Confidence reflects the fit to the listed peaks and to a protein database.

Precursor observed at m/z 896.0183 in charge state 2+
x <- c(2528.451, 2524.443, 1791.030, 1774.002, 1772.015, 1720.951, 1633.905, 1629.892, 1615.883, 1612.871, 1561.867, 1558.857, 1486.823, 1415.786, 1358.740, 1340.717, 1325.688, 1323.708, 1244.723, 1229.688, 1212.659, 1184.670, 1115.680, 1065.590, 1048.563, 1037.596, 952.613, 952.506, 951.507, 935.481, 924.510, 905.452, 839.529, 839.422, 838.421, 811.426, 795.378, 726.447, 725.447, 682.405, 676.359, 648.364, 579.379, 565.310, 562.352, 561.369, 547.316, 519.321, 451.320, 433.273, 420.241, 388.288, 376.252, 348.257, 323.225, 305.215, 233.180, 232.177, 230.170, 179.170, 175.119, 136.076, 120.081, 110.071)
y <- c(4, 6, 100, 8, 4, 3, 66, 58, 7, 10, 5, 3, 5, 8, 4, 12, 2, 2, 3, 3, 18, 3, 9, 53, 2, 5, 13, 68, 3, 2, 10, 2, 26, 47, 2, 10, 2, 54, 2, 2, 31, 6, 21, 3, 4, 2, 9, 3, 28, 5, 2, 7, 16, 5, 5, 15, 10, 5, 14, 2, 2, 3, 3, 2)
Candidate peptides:
1. [+304.2071]-AGNEYLIFQK[+304.2071] [secure, 99%]
Calculated mass: 1790.0224 Da | Precursor error: -0.2 ppm | Explained intensity: 70% | Bonds covered: 9 of 9 | Source protein: 3-phosphoinositide-dependent protein kinase 1 (Pdpk1, O55173) | Position in protein: 287-296 | Observed mass: 1790.022 Da
Identified fragments: 1791.030 parent+, 952.506 b6+, 726.447 y3+, 1065.590 b7+, 839.422 b5+, 676.359 b4+, 451.320 y1+, 839.529 y4+, 579.379 y2+, 1212.659 b8+, 376.252 b1+, 305.215 whole tag, 952.613 y5+, 1340.717 b9+, 811.426 a5+, 924.510 a6+, 1115.680 y6+, 547.316 b3+, 1415.786 y9+, 648.364 a4+, 348.257 a1+, 1037.596 a7+, 433.273 b2+, 562.352 y2-NH3+, 1244.723 y7+, 136.076 imm(Y), 1184.670 a8+, 120.081 imm(F), 519.321 a3+, 1048.563 b7-NH3+, 561.369 y2-H2O+, 935.481 b6-NH3+

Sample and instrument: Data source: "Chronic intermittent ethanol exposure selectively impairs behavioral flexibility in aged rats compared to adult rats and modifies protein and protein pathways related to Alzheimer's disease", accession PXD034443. The sample derives from Rattus norvegicus. Recorded for this sample: material: hippocampus; time: aged (70 weeks old at start); tmt mix: ethanol gavage and water gavage rats; fraction: 10. Digestion: trypsin. Source instrument: Q Exactive HF.